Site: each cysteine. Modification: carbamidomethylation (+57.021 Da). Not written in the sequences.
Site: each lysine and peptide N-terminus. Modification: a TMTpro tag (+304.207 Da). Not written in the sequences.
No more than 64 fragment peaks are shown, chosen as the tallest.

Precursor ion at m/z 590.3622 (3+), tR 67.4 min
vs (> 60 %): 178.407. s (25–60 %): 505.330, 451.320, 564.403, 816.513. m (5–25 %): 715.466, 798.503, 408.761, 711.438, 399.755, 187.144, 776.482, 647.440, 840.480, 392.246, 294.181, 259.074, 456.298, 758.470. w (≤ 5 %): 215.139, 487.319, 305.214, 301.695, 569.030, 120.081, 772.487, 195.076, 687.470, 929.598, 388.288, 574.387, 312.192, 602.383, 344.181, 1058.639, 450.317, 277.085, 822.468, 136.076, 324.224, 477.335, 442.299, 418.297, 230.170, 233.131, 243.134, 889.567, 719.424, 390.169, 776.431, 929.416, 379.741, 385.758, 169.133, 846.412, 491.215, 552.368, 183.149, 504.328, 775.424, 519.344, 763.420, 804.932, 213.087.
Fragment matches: 451.32 y1; 564.40 y2; 711.44 y3; 840.48 y4; 392.25 b1; 505.33 b2; 602.38 b3; 715.47 b4; 816.51 b5; 929.60 b6; 1058.64 b7; 647.44 y3-CH4SO; 776.48 y4-CH4SO; 822.47 y4-H2O; 889.57 y5-CH4SO; 487.32 b2-H2O; 798.50 b5-H2O; 477.34 a2; 574.39 a3; 687.47 a4; 569.03 precursor-CH4SO³⁺; 187.14 internal IT-CO; 215.14 internal IT; 243.13 internal IE; 259.07 internal EM[Oxidation]-H2O; 277.09 internal EM[Oxidation]; 294.18 internal PIT-H2O; 312.19 internal PIT; 344.18 internal TIE; 390.17 internal IEM[Oxidation]; 491.22 internal TIEM[Oxidation]; 305.21 intact tag
First choice: SLPITIEM[Oxidation]LK (99%)
Intensity explained: 63%
Protein match: Phosphatase and actin regulator 4 (PHACTR4, Q8IZ21)
Organism: Homo sapiens
Measured neutral mass: 1768.065 Da
Order taken from the database: none

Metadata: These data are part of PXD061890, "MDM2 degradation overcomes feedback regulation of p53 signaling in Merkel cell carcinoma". The sample derives from Homo sapiens. The study tests whether degrading MDM2 (KTX-049, KT-253) activates p53 more potently than inhibiting it (DS-3032) in Merkel cell carcinoma. In this dataset, virus-positive MCC cell lines MKL-1 and WaGa were treated in triplicate with DMSO, KTX-049 or DS-3032 for 1 or 24 h. Their proteomes were profiled by TMT multiplexing, with each run being one fraction of a cell-line plex. enzyme=trypsin. Which instrument and fragmentation? Orbitrap Fusion Lumos and HCD.